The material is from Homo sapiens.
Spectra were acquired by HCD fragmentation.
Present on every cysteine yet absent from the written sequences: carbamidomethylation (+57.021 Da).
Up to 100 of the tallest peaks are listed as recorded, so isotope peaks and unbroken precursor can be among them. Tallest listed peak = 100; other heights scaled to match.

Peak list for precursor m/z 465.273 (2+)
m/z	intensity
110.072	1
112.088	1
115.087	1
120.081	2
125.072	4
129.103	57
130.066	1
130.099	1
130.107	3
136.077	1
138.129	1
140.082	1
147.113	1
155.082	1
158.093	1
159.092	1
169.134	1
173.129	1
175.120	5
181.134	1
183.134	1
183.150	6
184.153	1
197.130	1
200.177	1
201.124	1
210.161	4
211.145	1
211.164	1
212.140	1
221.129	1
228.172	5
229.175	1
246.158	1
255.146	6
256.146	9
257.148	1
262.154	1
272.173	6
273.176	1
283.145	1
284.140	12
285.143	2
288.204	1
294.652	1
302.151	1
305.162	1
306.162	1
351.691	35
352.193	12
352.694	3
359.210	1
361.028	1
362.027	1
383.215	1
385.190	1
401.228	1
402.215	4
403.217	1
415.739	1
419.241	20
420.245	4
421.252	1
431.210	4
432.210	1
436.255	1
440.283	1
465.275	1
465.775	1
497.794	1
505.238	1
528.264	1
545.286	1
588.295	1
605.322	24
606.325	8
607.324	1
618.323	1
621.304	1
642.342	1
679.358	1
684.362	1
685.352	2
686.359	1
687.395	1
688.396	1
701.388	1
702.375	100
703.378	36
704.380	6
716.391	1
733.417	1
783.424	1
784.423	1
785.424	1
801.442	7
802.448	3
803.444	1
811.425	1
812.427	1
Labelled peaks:
112.088	imm R-NH3
120.081	imm F
158.093	y1-NH3
159.092	imm W
169.134	internal VP-CO
175.120	y1
197.130	internal VP
200.177	a2
210.161	b2-H2O
211.145	b2-NH3
211.164	b2-H2O M+1
228.172	b2
229.175	b2 M+1
255.146	y2-NH3
256.146	internal PW-CO
257.148	internal PW-CO M+1
272.173	y2
273.176	y2 M+1
284.140	internal PW
285.143	internal PW M+1
294.652	y4-NH3 2+
351.691	y5 2+
352.193	y5 2+ M+1
352.694	y5 2+ M+2
401.228	y6 2+
402.215	y3-NH3
403.217	y3-NH3 M+1
419.241	y3
420.245	y3 M+1
421.252	y3 M+2
431.210	internal PWF
432.210	internal PWF M+1
465.275	parent 2+
465.775	parent 2+ M+1
528.264	internal PWFP
588.295	y4-NH3
605.322	y4
606.325	y4 M+1
607.324	y4 M+2
685.352	y5-NH3
686.359	y5-NH3 M+1
702.375	y5
703.378	y5 M+1
704.380	y5 M+2
801.442	y6
802.448	y6 M+1
803.444	y6 M+2
Putative peptide: KVPWFPR (0.99)
Molecular formula: C47H68N12O8
Backbone bonds with an ion: 6 of 6
Taxon: Homo sapiens
Observed mass: 928.531 Da
Residues the ladder does not order: none